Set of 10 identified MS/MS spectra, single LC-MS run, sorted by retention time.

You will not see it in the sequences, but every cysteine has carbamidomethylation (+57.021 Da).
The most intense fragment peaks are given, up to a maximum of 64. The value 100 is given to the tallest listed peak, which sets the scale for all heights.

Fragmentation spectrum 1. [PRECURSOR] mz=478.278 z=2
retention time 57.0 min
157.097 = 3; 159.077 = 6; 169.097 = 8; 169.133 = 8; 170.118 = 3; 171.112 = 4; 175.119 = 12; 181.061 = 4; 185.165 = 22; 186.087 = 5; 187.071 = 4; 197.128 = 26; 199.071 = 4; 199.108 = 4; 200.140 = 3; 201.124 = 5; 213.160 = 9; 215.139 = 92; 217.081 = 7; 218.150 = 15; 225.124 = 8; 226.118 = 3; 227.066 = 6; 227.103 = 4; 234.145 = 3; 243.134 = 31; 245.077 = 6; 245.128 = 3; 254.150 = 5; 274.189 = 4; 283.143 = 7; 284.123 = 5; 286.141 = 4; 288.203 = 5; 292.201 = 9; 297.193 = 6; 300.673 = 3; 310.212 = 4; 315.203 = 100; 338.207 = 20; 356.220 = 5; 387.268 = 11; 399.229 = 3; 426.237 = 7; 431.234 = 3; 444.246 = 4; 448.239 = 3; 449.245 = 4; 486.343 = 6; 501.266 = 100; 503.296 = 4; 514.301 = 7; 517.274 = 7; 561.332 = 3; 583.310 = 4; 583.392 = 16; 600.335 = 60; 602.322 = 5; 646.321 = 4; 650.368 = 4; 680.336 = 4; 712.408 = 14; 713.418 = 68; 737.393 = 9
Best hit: EILVGEPAK
Confidence in the match: near certain, 99%
Precursor neutral mass: 954.541 Da
Peak identities: {"int(VG)": 157.10, "int(GE-CO)": 159.08, "int(PA)": 169.10, "int(LV-CO)": 185.17, "int(GE)": 187.07, "int(EP-CO)": 199.11, "y2-H2O+": 200.14, "y2-NH3+": 201.12, "int(LV)": 213.16, "a2+": 215.14, "y2+": 218.15, "b2-H2O+": 225.12, "int(EP)": 227.10, "b2+": 243.13, "int(GEP)": 284.12, "int(VGE)": 286.14, "y3-H2O+": 297.19, "y6++": 300.67, "y3+": 315.20, "b3-H2O+": 338.21, "b3+": 356.22, "y4-H2O+": 426.24, "y4+": 444.25, "y5+": 501.27, "y6-NH3+": 583.31, "y6+": 600.34, "y7+": 713.42}

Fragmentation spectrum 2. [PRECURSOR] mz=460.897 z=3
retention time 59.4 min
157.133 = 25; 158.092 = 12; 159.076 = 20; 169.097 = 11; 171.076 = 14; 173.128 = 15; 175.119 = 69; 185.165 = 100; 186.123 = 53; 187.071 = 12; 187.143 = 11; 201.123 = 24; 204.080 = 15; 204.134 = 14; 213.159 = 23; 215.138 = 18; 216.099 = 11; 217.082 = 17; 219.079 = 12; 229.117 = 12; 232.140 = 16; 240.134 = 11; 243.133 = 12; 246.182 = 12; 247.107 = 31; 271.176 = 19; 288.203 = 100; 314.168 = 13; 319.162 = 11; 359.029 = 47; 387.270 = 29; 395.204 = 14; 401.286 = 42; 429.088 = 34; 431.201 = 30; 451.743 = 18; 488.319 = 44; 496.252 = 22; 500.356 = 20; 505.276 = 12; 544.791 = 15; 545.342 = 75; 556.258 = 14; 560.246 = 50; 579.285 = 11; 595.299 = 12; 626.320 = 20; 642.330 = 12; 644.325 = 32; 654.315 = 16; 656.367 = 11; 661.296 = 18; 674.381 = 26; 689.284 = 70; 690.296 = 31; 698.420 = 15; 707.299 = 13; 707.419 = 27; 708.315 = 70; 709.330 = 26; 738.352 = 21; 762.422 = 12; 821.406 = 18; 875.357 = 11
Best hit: EYREEEGSLLR
Confidence in the match: near certain, 99%
Precursor neutral mass: 1379.669 Da
Peak identities: {"y1-NH3+": 158.09, "y1+": 175.12, "y2-NH3+": 271.18, "y2+": 288.20, "y3+": 401.29, "b3-H2O+": 431.20, "y4+": 488.32, "y9++": 544.79, "y5+": 545.34, "b4-H2O+": 560.25, "y10++": 626.32, "y6-H2O+": 656.37, "y6+": 674.38, "b5-H2O+": 689.28, "b5+": 707.30, "b7-H2O+": 875.36}

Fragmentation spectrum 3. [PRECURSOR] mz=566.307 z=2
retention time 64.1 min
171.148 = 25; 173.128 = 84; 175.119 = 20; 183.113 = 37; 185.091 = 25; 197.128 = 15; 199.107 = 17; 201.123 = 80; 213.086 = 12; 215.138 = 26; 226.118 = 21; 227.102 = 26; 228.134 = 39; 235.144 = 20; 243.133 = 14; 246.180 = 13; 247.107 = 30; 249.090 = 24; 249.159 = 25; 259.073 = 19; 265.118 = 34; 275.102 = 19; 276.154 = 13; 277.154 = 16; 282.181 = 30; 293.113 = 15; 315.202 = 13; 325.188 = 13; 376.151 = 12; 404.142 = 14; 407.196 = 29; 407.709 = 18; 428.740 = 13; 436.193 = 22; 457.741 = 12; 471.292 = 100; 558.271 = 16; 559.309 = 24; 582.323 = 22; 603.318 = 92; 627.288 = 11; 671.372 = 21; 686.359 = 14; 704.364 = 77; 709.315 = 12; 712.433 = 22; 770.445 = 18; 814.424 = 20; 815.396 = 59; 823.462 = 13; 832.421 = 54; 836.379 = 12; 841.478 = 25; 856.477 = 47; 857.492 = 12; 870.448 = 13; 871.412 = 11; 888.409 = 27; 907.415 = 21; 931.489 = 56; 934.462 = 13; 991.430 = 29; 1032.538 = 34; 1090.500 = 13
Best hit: VTVQTPVMEK
Confidence in the match: near certain, 99%
Precursor neutral mass: 1130.599 Da
Peak identities: {"a2+": 173.13, "b2-H2O+": 183.11, "int(PV)": 197.13, "int(TP)": 199.11, "b2+": 201.12, "int(VQ)": 228.13, "y2+": 276.15, "b3-H2O+": 282.18, "y3+": 407.20, "y7-H2O++": 407.71, "y5+": 603.32, "y6-H2O+": 686.36, "y6+": 704.36, "y7-NH3+": 815.40, "y7+": 832.42, "y8+": 931.49, "y9+": 1032.54}

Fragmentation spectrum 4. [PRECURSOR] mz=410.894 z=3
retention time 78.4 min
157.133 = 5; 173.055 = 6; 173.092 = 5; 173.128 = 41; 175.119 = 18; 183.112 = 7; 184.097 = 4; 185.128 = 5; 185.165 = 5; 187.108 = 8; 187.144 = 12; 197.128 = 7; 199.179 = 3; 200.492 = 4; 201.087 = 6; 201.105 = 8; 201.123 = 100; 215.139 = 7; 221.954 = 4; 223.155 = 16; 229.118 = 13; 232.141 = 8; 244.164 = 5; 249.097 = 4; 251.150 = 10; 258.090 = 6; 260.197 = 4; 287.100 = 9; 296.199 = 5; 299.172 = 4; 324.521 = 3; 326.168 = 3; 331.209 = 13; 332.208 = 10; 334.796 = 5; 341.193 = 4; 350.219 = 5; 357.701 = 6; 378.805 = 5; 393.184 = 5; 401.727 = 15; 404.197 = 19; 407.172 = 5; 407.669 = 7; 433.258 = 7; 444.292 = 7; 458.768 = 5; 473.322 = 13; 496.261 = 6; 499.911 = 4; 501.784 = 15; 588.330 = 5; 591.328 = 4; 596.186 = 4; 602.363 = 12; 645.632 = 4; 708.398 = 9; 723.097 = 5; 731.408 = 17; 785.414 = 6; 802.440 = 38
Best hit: DLSLAEEGLKR
Confidence in the match: near certain, 99%
Precursor neutral mass: 1229.660 Da
Peak identities: {"int(LA-CO)": 157.13, "int(AE-CO)": 173.09, "y1+": 175.12, "int(LA)": 185.13, "int(AE)": 201.09, "a2+": 201.12, "b2+": 229.12, "y7++": 401.73, "y4+": 473.32, "y9++": 501.78, "y5+": 602.36, "y6+": 731.41, "y7-NH3+": 785.41, "y7+": 802.44}

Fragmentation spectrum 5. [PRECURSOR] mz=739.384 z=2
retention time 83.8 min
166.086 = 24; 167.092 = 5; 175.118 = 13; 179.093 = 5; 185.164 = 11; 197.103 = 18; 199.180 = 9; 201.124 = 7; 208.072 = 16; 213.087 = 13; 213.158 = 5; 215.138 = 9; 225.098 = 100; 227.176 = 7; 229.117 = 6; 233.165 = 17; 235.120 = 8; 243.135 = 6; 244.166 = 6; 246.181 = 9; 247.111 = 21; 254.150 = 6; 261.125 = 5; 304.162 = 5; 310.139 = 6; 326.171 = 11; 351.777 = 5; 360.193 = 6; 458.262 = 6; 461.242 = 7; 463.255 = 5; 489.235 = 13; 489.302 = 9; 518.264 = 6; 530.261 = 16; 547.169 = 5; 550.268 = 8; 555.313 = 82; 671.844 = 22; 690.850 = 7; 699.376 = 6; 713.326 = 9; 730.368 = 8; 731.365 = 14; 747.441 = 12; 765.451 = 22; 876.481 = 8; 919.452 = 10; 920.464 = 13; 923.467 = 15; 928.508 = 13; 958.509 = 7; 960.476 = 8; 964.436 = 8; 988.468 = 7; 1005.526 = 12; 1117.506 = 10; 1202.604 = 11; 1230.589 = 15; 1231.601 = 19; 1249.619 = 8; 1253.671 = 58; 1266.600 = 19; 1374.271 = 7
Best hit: SHPDIYPIPPDVK
Confidence in the match: very likely, 90%
Precursor neutral mass: 1476.753 Da
Peak identities: {"a2+": 197.10, "int(DI-CO)": 201.12, "int(PD)": 213.09, "b2+": 225.10, "int(DI)": 229.12, "int(HP)": 235.12, "y2+": 246.18, "int(YP)": 261.13, "int(PPD)": 310.14, "int(PDI)": 326.17, "y4+": 458.26, "int(PDIY)": 489.24, "b5+": 550.27, "y5+": 555.31, "int(PDIYPI)": 699.38, "b6+": 713.33, "y7-H2O+": 747.44, "y7+": 765.45, "b8+": 923.47, "y8+": 928.51, "y11+": 1253.67}

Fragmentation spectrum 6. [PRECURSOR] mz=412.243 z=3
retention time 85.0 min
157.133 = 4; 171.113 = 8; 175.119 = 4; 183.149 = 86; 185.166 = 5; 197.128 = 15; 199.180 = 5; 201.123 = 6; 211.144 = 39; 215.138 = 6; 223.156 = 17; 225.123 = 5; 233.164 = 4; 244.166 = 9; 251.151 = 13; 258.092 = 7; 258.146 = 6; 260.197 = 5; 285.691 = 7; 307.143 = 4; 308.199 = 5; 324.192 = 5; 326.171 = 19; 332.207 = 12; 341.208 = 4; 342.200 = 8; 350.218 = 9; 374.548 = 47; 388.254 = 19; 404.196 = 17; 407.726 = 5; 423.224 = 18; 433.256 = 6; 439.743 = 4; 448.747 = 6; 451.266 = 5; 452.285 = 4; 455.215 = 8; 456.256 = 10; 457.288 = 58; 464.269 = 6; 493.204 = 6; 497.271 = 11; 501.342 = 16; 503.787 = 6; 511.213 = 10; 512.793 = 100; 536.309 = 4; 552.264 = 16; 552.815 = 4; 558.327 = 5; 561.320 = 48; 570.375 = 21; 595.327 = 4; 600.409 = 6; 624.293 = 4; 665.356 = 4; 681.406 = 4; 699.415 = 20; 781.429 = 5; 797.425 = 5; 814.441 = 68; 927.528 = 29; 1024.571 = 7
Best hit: LPPLDELGRPK
Confidence in the match: near certain, 99%
Precursor neutral mass: 1233.707 Da
Peak identities: {"int(LG)": 171.11, "a2+": 183.15, "b2+": 211.14, "y2+": 244.17, "y5++": 285.69, "b3+": 308.20, "int(PLD)": 326.17, "y6-H2O++": 341.21, "y9+++": 342.20, "y6++": 350.22, "y10+++": 374.55, "y7++": 407.73, "int(PPLD)": 423.22, "int(PLDE)": 455.22, "int(ELGR)": 456.26, "y4+": 457.29, "y8++": 464.27, "y9-H2O++": 503.79, "y9++": 512.79, "b5+": 536.31, "int(PPLDE)": 552.26, "y10-NH3++": 552.82, "y10++": 561.32, "y5+": 570.38, "b6+": 665.36, "y6-H2O+": 681.41, "y6+": 699.42, "y7-NH3+": 797.43, "y7+": 814.44, "y8+": 927.53, "y9+": 1024.57}

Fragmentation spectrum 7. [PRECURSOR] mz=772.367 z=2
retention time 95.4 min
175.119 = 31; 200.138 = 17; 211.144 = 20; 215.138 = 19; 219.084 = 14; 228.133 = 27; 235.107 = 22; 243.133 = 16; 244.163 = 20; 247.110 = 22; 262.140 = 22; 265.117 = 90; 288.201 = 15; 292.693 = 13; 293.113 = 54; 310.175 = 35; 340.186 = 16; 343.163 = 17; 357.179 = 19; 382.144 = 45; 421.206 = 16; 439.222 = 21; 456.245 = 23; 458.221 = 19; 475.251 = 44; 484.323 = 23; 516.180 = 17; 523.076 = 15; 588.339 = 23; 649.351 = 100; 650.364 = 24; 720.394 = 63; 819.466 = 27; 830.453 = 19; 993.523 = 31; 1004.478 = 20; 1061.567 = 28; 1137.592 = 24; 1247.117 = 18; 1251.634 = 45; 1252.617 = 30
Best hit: YENGSYELINVDK
Confidence in the match: near certain, 99%
Precursor neutral mass: 1542.719 Da
Peak identities: {"y2+": 262.14, "a2+": 265.12, "b2+": 293.11, "y4-NH3+": 458.22, "y4+": 475.25, "y5+": 588.34, "y7+": 830.45, "y8+": 993.52, "y10+": 1137.59, "y11+": 1251.63}

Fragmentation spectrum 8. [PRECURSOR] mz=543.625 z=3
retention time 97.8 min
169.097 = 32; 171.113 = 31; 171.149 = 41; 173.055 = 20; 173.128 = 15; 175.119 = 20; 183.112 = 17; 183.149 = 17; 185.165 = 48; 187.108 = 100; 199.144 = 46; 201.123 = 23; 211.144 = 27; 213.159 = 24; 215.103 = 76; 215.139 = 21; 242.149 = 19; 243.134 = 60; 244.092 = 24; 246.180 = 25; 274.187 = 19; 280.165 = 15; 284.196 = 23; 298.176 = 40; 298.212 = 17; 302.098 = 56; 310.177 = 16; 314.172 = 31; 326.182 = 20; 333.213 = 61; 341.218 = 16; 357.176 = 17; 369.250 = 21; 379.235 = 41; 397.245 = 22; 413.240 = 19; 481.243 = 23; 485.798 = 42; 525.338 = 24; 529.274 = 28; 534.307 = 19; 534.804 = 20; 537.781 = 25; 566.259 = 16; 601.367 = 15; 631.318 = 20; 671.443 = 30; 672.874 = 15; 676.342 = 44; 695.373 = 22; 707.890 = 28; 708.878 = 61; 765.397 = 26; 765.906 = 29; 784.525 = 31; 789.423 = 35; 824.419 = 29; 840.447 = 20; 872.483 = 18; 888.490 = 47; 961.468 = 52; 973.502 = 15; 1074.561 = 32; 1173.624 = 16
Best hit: VDAGLVIHEGQLSYK
Confidence in the match: near certain, 99%
Precursor neutral mass: 1627.853 Da
Peak identities: {"a2+": 187.11, "b2+": 215.10, "int(AGL)": 242.15, "int(DAG)": 244.09, "y2+": 310.18, "int(AGLV)": 341.22, "int(DAGL)": 357.18, "y8++": 481.24, "y9-NH3++": 529.27, "y9++": 537.78, "y6+": 695.37, "y13++": 707.89, "y14++": 765.40, "y7+": 824.42, "y8+": 961.47, "b10-H2O+": 973.50, "y9+": 1074.56, "y10+": 1173.62}

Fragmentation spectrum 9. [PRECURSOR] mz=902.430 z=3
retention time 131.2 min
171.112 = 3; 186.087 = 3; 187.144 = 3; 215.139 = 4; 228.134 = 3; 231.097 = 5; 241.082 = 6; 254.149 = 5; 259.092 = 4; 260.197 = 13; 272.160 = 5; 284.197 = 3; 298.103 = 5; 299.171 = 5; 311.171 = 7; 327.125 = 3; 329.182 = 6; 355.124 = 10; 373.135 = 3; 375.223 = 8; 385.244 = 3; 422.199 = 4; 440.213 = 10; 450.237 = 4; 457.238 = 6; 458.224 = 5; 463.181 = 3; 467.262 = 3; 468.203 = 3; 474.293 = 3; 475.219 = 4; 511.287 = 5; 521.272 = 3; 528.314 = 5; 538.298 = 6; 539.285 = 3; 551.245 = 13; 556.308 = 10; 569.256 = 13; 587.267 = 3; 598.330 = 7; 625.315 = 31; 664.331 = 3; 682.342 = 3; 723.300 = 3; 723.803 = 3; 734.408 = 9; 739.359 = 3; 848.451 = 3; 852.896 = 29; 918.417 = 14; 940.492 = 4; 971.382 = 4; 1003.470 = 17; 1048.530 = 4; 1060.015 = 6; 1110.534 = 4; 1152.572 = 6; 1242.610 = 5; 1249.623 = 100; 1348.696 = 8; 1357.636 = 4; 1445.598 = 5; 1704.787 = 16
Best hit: EEGGLTIGIMPSYDGHEANPYVDIK
Confidence in the match: near certain, 99%
Precursor neutral mass: 2704.268 Da
Peak identities: {"int(GGL)": 228.13, "a2+": 231.10, "b2-H2O+": 241.08, "b2+": 259.09, "y2+": 260.20, "int(IGI)": 284.20, "b3-H2O+": 298.10, "b4-H2O+": 355.12, "b4+": 373.14, "y3+": 375.22, "int(GLTI)": 385.24, "int(PSYD)": 463.18, "y4+": 474.29, "int(PYVD)": 475.22, "b6-H2O+": 569.26, "b6+": 587.27, "b7-H2O+": 682.34, "y6+": 734.41, "b8-H2O+": 739.36, "y7+": 848.45, "y15++": 852.90, "y16++": 918.42, "y18++": 1003.47, "y9+": 1048.53, "y19++": 1060.02, "y20++": 1110.53, "y11+": 1242.61, "y12+": 1357.64, "y15+": 1704.79}
Probable co-eluting peptide: ASLGQVPPDLSSMYLAR, 2+, precursor 902.97. Ions: b3+ 272.16, b4+ 329.18, b5+ 457.24, b6+ 556.31, y8+ 940.49, y10+ 1152.57, y11+ 1249.62, y12+ 1348.70

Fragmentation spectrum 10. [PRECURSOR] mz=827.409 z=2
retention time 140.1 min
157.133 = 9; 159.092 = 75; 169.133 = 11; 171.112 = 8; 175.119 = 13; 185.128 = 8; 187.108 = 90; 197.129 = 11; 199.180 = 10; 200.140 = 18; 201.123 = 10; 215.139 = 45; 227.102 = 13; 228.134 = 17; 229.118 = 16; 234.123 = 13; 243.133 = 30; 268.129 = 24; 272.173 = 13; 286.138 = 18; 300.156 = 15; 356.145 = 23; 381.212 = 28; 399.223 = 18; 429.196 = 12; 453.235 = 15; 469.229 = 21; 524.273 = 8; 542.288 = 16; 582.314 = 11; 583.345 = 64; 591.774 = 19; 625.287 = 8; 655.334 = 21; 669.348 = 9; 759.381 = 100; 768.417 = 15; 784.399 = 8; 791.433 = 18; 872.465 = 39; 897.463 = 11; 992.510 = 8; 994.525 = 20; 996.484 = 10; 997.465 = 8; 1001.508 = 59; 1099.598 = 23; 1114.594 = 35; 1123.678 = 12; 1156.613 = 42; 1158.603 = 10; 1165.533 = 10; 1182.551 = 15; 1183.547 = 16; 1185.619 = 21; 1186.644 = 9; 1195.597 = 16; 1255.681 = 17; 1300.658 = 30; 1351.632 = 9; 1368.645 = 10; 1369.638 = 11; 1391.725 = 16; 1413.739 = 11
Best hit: VSPEELIENGNWVAP
Confidence in the match: very likely, 90%
Precursor neutral mass: 1652.803 Da
Peak identities: {"imm(W)": 159.09, "b2+": 187.11, "b6+": 655.33, "b7+": 768.42, "b8+": 897.46, "b11-NH3+": 1165.53, "b11+": 1182.55, "b11+ 13C": 1183.55, "b12-NH3+": 1351.63, "b12+": 1368.65, "b12+ 13C": 1369.64}

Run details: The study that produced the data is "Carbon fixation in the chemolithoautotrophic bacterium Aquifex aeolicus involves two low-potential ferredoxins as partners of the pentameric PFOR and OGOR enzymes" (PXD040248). The sample derives from Aquifex aeolicus. Sample details: strain: VF5; material: cells; medium: SME mineral medium with thiosulfate under H2/CO2; time: late exponential phase; extract: total protein extract (5% SDS), S-Trap digestion. Protein digestion was performed with trypsin. The fragmentation method was HCD, and the measurements were made on Q Exactive.